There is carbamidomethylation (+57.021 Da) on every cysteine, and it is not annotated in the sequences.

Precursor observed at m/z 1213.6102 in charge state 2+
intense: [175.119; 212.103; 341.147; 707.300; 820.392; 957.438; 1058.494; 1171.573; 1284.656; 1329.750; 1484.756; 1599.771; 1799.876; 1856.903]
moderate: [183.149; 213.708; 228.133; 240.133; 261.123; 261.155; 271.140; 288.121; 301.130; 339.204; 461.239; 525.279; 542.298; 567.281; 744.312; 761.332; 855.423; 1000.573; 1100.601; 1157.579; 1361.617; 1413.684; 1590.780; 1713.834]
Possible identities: {"IGVNWGSLDAELLTHLMDENAK": 0.99}
Mods: none
Chemical formula: C106H168N28O35S
Calculated monoisotopic mass: 2425.1948 Da
Mass error: +4.6 ppm
Intensity explained: 58%
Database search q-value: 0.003
Neutral mass: 2425.206 Da
Peak assignments: 271.140 int. GVN, 301.130 int. NW, 461.239 y4, 707.300 y6, 820.392 y7, 957.438 y8, 1058.494 y9, 1171.573 y10, 1284.656 y11, 1413.684 y12, 1484.756 y13, 1599.771 y14, 1799.876 y16, 1856.903 y17

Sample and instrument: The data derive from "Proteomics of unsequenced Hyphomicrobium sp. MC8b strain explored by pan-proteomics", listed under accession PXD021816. The origin of the sample is Hyphomicrobium sp. MC8b. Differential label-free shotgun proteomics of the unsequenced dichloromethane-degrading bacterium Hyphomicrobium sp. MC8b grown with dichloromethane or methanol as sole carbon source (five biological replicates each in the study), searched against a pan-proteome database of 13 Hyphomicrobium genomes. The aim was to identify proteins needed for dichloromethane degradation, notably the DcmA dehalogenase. Sample conditions: strain: MC8b; material: cells; medium: mineral minimal medium; time: exponential phase; genome: PRJEB40967. Proteolytic enzyme: trypsin. MS/MS acquired on Q Exactive HF.